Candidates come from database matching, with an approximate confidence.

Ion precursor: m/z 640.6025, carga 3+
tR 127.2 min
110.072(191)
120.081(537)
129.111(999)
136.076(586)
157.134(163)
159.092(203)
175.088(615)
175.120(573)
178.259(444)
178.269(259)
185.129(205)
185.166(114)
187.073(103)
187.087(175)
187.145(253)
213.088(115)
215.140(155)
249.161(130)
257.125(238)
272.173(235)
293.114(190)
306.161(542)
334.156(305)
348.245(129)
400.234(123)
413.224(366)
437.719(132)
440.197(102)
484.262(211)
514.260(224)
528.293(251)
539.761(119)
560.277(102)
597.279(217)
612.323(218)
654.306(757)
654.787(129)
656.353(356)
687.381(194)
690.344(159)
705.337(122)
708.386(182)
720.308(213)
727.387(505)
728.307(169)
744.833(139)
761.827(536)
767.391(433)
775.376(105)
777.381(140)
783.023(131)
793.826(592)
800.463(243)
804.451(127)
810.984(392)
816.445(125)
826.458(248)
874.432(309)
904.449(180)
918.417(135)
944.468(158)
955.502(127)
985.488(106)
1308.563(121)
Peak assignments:
110.07: immonium H
120.08: immonium F
136.08: immonium Y
159.09: immonium W
175.12: y1
306.16: a2
334.16: b2
539.76: y9^2
597.28: y4
654.31: y5
654.79: y11^2
728.31: y12^2
761.83: y13-64^2
767.39: y6
793.83: y13^2
904.45: y7
1308.56: y11
Possible peptides:
1) FWMM(ox)DDSSHIGMQYR, probability 0.55
2) FWM(ox)MDDSSHIGMQYR, probability 0.40
Positional isomers that this scan does not fully resolve.
From protein: Protein FixC (RHE_PD00226, Q8KLB7)
Protein's organism: Rhizobium etli
Precursor neutral mass: 1918.786 Da

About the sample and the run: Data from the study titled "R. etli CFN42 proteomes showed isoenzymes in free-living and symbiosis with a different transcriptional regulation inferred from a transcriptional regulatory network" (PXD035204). Sample origin: Rhizobium etli CFN 42. Conditions of this sample: strain: CFN42; material: bacteroids from root nodules; setting: symbiosis with Phaseolus vulgaris; time: 18 days post-inoculation. The peptides come from proteins digested with trypsin. Mass spectrometer: LTQ. Fragmentation method: HCD.